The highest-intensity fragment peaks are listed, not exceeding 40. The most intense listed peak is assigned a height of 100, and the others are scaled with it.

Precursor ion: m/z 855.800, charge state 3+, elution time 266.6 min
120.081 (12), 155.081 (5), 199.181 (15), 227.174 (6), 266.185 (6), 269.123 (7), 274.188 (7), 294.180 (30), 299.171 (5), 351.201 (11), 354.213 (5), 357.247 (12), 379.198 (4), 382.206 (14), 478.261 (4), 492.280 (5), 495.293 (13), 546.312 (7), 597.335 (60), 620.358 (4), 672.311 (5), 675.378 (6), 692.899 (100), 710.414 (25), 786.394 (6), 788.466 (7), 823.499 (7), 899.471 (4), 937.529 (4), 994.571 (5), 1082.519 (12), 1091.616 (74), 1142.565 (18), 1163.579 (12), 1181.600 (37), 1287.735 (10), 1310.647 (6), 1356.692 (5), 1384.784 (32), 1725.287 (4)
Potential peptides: {"EPGLINLC[Carbamidomethyl]ANVPPVPGNILPPEVR": "90%"}
Modifications: carbamidomethylation on C8; Molecular formula: C115H189N31O33S; Calculated monoisotopic mass: 2564.3785 Da; Intensity explained: 83%; Bonds covered: 10 of 23; Protein: PAX-interacting protein 1 (PAXIP1, Q6ZW49); Species: Homo sapiens; Precursor neutral mass: 2564.378 Da
Ions assigned: 274.188 is y2 | 597.335 is y5 | 299.171 is y5(2+) | 710.414 is y6 | 823.499 is y7 | 937.529 is y8 | 994.571 is y9 | 1091.616 is y10 | 546.312 is y10(2+) | 1287.735 is y12 | 1384.784 is y13 | 692.899 is y13(2+) | 1082.519 is b10 | 1181.600 is b11 | 379.198 is b4-H2O | 492.280 is b5-H2O | 1163.579 is b11-H2O | 155.081 is internal PG | 199.181 is internal LI-CO | 227.174 is internal LI | 269.123 is internal PGN | 294.180 is internal VPP | 351.201 is internal PVPG | 382.206 is internal ANVP | 495.293 is internal PGLIN

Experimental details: Sample organism: Homo sapiens. Conditions of this sample: fraction: 04. The protease here was trypsin. Fragmentation was carried out by HCD.